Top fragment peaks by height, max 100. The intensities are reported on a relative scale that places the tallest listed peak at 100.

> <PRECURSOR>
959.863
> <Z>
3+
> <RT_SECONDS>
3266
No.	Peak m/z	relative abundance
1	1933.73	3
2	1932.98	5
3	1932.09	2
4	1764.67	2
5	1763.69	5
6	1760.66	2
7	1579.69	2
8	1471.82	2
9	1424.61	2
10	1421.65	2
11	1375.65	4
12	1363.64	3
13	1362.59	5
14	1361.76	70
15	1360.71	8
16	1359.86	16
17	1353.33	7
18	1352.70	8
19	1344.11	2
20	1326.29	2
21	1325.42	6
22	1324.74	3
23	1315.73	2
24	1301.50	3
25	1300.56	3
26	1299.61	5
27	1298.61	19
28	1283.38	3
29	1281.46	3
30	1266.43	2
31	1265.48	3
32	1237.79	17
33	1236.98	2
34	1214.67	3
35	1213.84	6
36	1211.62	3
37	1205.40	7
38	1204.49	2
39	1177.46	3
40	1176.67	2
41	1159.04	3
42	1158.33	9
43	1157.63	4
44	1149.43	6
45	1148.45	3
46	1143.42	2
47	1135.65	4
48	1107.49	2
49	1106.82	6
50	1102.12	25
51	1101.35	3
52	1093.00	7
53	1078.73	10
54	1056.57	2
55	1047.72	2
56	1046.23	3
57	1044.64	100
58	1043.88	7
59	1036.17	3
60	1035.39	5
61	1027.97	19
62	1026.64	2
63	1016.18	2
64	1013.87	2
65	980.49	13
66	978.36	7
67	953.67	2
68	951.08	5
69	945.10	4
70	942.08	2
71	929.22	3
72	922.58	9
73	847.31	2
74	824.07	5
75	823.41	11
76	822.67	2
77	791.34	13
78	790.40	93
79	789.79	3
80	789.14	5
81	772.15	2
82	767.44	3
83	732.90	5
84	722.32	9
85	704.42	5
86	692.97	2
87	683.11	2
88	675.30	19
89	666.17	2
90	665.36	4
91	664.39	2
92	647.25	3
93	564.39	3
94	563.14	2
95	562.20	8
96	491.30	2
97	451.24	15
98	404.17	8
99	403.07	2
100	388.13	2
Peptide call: (tmtpro)-VSAIN(deam)GAGK(tmtpro)GDSC(cam)EVTGTIK(tmtpro)
Estimated confidence: 98%
Lower-ranked matches: none in contention
Elemental formula: C104[13C]21H212N26[15N]6O41S
Calculated mass: 2876.5735 Da
Matched intensity: 55%
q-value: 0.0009
Protein match: Titin (TTN, Q8WZ42)
Residues: 29255-29274
Species: Homo sapiens
Fragment ions:
404.17: b1
451.24: y1
491.30: b2
562.20: b3
563.14: b3 M+1
564.39: y2
665.36: y3
666.17: y3 M+1
675.30: b4
722.32: y4
732.90: b10^2
790.40: b5 or b11^2
823.41: y5
847.31: b6
922.58: y6
978.36: b14^2
980.49: y13^2
1027.97: b15^2
1044.64: y15^2
1078.73: b16^2
1102.12: y16^2
1157.63: b18^2
1158.33: y17^2
1211.62: y8
1237.79: y19^2
1298.61: y9
1299.61: y9 M+1

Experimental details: Species sampled: Homo sapiens. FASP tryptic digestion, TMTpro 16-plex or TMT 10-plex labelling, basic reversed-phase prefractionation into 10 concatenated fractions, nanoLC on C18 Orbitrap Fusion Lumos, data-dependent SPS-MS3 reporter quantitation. The peptides come from proteins digested with trypsin. Measured on Orbitrap Fusion Lumos (CID). Fragment m/z values are accurate only to about 0.5.